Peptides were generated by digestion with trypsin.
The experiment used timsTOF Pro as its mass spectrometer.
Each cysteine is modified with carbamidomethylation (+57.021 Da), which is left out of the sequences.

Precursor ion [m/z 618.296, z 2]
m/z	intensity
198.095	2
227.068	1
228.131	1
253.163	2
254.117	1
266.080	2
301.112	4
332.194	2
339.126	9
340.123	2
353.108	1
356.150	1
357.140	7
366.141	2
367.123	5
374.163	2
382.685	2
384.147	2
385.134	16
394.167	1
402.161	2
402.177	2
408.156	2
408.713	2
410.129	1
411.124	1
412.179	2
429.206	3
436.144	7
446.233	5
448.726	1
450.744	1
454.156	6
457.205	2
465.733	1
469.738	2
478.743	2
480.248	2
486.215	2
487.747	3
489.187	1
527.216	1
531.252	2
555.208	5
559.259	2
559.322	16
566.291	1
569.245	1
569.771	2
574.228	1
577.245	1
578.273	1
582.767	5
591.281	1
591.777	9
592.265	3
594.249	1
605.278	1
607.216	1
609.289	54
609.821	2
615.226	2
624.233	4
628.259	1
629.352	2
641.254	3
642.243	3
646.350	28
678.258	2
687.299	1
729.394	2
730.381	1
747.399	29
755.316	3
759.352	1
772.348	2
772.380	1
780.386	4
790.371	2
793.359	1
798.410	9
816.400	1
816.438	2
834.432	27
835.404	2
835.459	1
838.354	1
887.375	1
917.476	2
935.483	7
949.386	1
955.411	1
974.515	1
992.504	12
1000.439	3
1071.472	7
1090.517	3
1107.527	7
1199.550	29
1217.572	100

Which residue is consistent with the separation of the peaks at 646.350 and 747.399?
The gap equals 101.049 and corresponds to threonine (T), which has a residue mass of 101.048.

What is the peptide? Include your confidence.
- QDGTSTSLNNAK: very strong, 99%

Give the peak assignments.
332.194  y3
446.233  y4
559.322  y5
646.350  y6
747.399  y7
834.432  y8
935.483  y9
992.504  y10
1107.527  y11
301.112  b3
402.161  b4
489.187  b5
790.371  b8
429.206  y4-17
729.394  y7-18
730.381  y7-17
408.713  y8-18(2+)
917.476  y9-18
487.747  y10-18(2+)
1090.517  y11-17
227.068  b2-17
384.147  b4-18
385.134  b4-17
772.348  b8-18
887.375  b9-17
1000.439  b10-18
1071.472  b11-18
609.289  prec-18(2+)

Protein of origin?
Outer membrane protein TolC (SAMN05444388_11041, A0A1M5SL23), residues 85 to 96.

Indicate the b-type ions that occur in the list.
b3, b4, b5 and b8.